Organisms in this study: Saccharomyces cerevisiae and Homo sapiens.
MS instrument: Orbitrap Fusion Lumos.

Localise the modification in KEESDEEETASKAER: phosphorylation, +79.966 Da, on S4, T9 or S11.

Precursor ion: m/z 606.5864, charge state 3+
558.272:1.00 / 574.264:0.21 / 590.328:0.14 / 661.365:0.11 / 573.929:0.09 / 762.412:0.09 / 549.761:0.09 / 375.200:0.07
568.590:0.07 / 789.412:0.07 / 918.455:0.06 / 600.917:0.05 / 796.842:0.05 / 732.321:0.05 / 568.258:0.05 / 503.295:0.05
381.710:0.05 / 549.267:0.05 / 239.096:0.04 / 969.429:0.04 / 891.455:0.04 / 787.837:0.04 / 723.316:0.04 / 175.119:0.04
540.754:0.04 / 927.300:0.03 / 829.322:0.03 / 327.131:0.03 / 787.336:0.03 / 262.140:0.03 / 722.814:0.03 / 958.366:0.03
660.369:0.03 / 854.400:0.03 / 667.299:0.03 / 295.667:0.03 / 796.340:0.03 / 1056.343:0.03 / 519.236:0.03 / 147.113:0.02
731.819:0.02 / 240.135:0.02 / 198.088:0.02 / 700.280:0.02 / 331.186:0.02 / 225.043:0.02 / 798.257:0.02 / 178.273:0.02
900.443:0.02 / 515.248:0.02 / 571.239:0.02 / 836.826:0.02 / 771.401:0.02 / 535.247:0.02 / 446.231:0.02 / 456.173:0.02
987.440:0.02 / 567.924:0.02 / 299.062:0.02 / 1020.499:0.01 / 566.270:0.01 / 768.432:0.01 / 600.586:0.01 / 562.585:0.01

S4 is the modified position, so the peptide reads KEES[Phospho]DEEETASKAER. The site that agrees with y7++ at 381.710, y7+ at 762.412 and y8+ at 891.455 is S4 and not T9. With the modification on S4 there is a fit to y5+ at 590.328, y6+ at 661.365 and y7+ at 762.412; with it on S11 there is not.

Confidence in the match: 99%
Annotated peaks: 175.119 is y1+ | 240.135 is b2-H2O+ | 295.667 is y5++ | 331.186 is y6++ | 375.200 is y3+ | 381.710 is y7++ | 446.231 is y8++ | 503.295 is y4+ | 566.270 is y10-H2O++ | 571.239 is b5-H3PO4+ | 573.929 is p-H3PO4+++ | 590.328 is y5+ | 600.586 is p-H2O+++ | 600.917 is p-NH3+++ | 661.365 is y6+ | 667.299 is y12-H3PO4++ | 700.280 is b6-H3PO4+ | 731.819 is y13-H3PO4++ | 762.412 is y7+ | 796.340 is y14-H3PO4++ | 796.842 is y14-H3PO4++ iso1 | 798.257 is b6+ | 829.322 is b7-H3PO4+ | 891.455 is y8+ | 927.300 is b7+ | 958.366 is b8-H3PO4+ | 1020.499 is y9+ | 1056.343 is b8+